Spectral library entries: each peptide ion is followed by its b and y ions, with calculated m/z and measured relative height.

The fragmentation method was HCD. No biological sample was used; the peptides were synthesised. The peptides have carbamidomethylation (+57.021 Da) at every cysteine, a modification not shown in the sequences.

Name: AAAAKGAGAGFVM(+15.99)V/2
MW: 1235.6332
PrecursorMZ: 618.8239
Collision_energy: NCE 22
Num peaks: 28
143.081 50 b2+
214.119 70 b3+
265.122 999 y2+
285.156 90 b4+
364.190 260 y3+
413.251 50 b5+
437.233 90 b11++
470.272 20 b6+
486.767 330 b12++
511.258 40 y4+
512.268 30 y11++
541.309 140 b7+
547.787 110 y12++
560.284 629 b13++
568.280 80 y5+
583.305 10 y13++
598.331 50 b8+
639.317 30 y6+
669.368 100 b9+
696.339 90 y7+
726.389 40 b10+
824.397 50 y9+
873.458 190 b11+
952.492 30 y10+
972.526 410 b12+
1023.529 20 y11+
1094.566 20 y12+
1119.562 10 b13+

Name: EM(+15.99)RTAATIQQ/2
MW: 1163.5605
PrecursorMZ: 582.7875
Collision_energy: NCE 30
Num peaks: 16
147.076 969 y1+
275.135 490 y2+
338.658 10 b6++
388.219 70 y3+
389.182 190 b7++
433.186 40 b3+
445.724 70 b8++
489.267 30 y4+
509.753 70 b9++
534.234 20 b4+
605.271 80 b5+
676.308 270 b6+
777.356 759 b7+
888.490 20 y8+
890.440 999 b8+
1018.499 619 b9+

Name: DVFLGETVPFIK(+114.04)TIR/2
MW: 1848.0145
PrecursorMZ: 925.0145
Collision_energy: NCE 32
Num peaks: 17
175.119 40 y1+
215.103 170 b2+
362.171 260 b3+
389.251 30 y3+
475.255 40 b4+
494.801 30 y7++
532.277 40 b5+
631.389 40 y4+
661.319 20 b6+
762.367 30 b7+
891.541 30 y6+
988.594 999 y7+
1087.662 140 y8+
1188.710 200 y9+
1317.753 80 y10+
1374.774 370 y11+
1487.858 80 y12+

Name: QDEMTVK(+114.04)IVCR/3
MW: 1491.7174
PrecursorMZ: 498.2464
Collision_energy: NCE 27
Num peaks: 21
175.119 110 y1+
217.613 30 y3++
244.093 50 b2+
274.155 40 y4++
335.150 280 y2+
373.135 40 b3+
395.224 490 y5++
434.218 749 y3+
444.758 160 y6++
495.282 90 y7++
504.176 50 b4+
547.302 999 y4+
560.802 40 y8++
605.224 50 b5+
625.323 20 y9++
682.837 20 y10++
704.292 70 b6+
789.440 300 y5+
888.508 40 y6+
946.430 20 b7+
989.556 30 y7+

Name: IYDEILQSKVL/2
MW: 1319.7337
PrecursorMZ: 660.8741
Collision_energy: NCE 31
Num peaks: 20
132.102 195 y1+
231.170 391 y2+
277.155 803 b2+
359.265 261 y3+
392.182 500 b3+
446.297 434 y4+
521.224 912 b4+
545.793 43 b9++
574.356 391 y5+
595.327 43 b10++
634.308 500 b5+
687.440 673 y6+
747.392 152 b6+
800.524 261 y7+
875.451 174 b7+
929.567 217 y8+
962.483 152 b8+
1044.594 999 y9+
1090.578 130 b9+
1207.657 348 y10+

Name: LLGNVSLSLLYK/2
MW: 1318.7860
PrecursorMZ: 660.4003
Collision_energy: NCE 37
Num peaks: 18
147.113 470 y1+
227.175 999 b2+
284.197 220 b3+
310.176 959 y2+
398.240 160 b4+
423.260 569 y3+
497.308 140 b5+
536.344 300 y4+
584.340 50 b6+
623.376 549 y5+
697.424 20 b7+
736.460 280 y6+
784.456 100 b8+
823.492 859 y7+
922.561 190 y8+
1036.604 90 y9+
1093.625 559 y10+
1206.709 80 y11+

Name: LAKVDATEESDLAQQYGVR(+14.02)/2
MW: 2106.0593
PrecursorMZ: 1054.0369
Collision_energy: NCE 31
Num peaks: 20
189.135 230 y1+
313.223 140 b3+
412.292 999 b4+
508.288 170 y4+
527.319 450 b5+
598.356 200 b6+
764.405 569 y6+
835.442 240 y7+
948.526 490 y8+
957.489 160 b9+
961.976 849 y17++
997.495 220 y18++
1063.553 230 y9+
1150.585 839 y10+
1279.628 839 y11+
1408.670 859 y12+
1509.718 809 y13+
1580.755 569 y14+
1695.782 659 y15+
1794.850 180 y16+

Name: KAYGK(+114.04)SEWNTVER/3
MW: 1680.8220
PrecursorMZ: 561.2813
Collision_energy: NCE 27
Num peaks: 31
175.119 140 y1+
200.139 100 b2+
252.642 20 y4++
304.162 180 y2+
309.664 20 y5++
331.685 50 b5++
363.203 130 b3+
375.201 30 b6++
402.704 110 y6++
403.230 370 y3+
420.224 60 b4+
439.722 90 b7++
467.225 10 y7++
504.278 809 y4+
532.762 190 b8++
589.783 100 b9++
618.321 999 y5+
631.810 110 y9++
640.307 50 b10++
660.321 80 y10++
662.362 110 b5+
689.841 10 b11++
741.852 160 y11++
749.394 70 b6+
754.362 10 b12++
777.371 90 y12++
804.400 460 y6+
878.437 220 b7+
933.442 70 y7+
1020.474 150 y8+
1064.516 50 b8+

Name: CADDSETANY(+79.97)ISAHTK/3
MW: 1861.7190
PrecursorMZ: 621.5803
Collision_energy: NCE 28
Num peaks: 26
147.113 110 y1+
232.075 420 b2+
248.160 110 y2+
347.102 110 b3+
385.219 240 y3+
450.205 110 y7++
456.257 200 y4+
462.129 230 b4+
507.226 440 y8++
542.745 300 y9++
543.289 999 y5+
593.269 360 y10++
656.373 889 y6+
657.790 80 y11++
678.204 290 b6+
701.306 230 y12++
758.819 120 y13++
779.251 110 b7+
816.333 340 y14++
850.288 80 b8+
851.851 120 y15++
899.402 549 y7+
964.331 100 b9+
1013.445 869 y8+
1084.482 400 y9+
1185.530 260 y10+

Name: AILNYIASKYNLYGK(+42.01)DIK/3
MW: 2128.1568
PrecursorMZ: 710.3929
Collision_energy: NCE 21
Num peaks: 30
147.113 20 y1+
185.128 260 b2+
260.197 40 y2+
298.213 100 b3+
383.211 50 y6++
412.255 80 b4+
439.753 20 y7++
575.319 150 b5+
602.351 140 y5+
626.340 70 b11++
642.353 50 y10++
682.882 90 b12++
685.869 160 y11++
688.403 80 b6+
721.388 559 y12++
759.440 20 b7+
764.414 40 b13++
765.414 230 y6+
777.930 789 y13++
846.472 10 b8+
859.462 470 y14++
878.498 60 y7+
916.483 799 y15++
973.025 999 y16++
992.033 10 b17++
992.541 50 y8+
1137.630 10 b10+
1155.604 40 y9+
1251.673 30 b11+
1364.757 20 b12+

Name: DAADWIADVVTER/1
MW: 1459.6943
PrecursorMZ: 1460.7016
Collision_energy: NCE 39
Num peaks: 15
175.119 689 y1+
187.071 310 b2+
258.108 240 b3+
304.162 120 y2+
373.135 589 b4+
405.209 110 y3+
504.278 110 y4+
559.215 410 b5+
603.346 999 y5+
672.299 150 b6+
718.373 100 y6+
743.336 60 b7+
789.410 60 y7+
1088.573 470 y9+
1345.675 140 y12+